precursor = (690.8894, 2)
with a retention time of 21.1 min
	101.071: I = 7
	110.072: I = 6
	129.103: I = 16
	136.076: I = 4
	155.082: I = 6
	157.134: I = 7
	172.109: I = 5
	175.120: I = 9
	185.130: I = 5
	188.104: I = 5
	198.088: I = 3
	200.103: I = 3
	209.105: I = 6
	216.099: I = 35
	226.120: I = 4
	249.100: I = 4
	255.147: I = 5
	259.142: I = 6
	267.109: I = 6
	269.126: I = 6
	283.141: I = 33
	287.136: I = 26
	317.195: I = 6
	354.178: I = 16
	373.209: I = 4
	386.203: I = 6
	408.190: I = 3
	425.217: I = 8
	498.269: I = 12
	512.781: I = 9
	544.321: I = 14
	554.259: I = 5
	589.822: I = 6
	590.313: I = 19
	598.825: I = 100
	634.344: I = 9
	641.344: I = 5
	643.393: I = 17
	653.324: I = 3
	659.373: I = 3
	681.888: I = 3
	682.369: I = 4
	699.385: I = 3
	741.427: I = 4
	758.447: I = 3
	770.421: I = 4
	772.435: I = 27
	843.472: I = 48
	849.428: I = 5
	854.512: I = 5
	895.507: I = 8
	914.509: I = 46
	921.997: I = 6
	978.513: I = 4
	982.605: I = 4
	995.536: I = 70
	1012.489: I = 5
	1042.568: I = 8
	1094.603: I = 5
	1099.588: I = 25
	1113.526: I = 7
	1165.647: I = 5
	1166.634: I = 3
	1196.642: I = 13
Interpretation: LAPGQAAEVNLAAR
Posterior probability: 0.99
Other possibilities: none in contention
Mods: none | Molecular formula: C59H101N19O19 | Calculated mass: 1379.7521 Da | Mass error: +8.8 ppm | Backbone bonds with an ion: 11 of 13 | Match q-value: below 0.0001 | Source protein: SAM-dependent methyltransferase, MidA family (SAMN02745219_02514, A0A1M6J5F2) | Residues: 213-226 | Measured neutral mass: 1379.764 Da | Order not shown by the fragments: N10-L11
Marked peaks: y12(2+) at 598.83, y8 at 843.47, y9 at 914.51, internal PGQ at 283.14, y7 at 772.44, y11 at 1099.59, y12-NH3(2+) at 590.31, y6 at 643.39, internal APGQ at 354.18, y5 at 544.32, y12 at 1196.64, y10-H2O(2+) at 512.78, y13(2+) at 634.34, y1 at 175.12, y10 at 1042.57, internal PGQAA at 425.22, a2 at 157.13, Q immonium at 101.07, internal PG at 155.08, y12-H2O(2+) at 589.82, y3 at 317.20, b2 at 185.13, internal PGQAAE at 554.26, internal QA-CO at 172.11, internal APG at 226.12, p-NH3(2+) at 682.37, internal QA at 200.10
Probable co-eluting peptide: TTVALHVIAEAQK (2+, m/z 690.90): b4 at 373.21, y6 at 659.37, y7 at 758.45, y8 at 895.51

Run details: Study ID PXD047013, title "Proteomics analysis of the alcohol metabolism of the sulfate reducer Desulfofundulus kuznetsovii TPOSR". Species sampled: Desulfofundulus sp. TPOSR. Conditions of this sample: strain: TPOSR (DSM 110707); genome: GCF_011393055.1; material: cells; treatment: lactate (20 mM) as electron donor; time: mid-exponential phase. Proteolysis: trypsin. MS/MS on Orbitrap Exploris 480, fragmentation by HCD.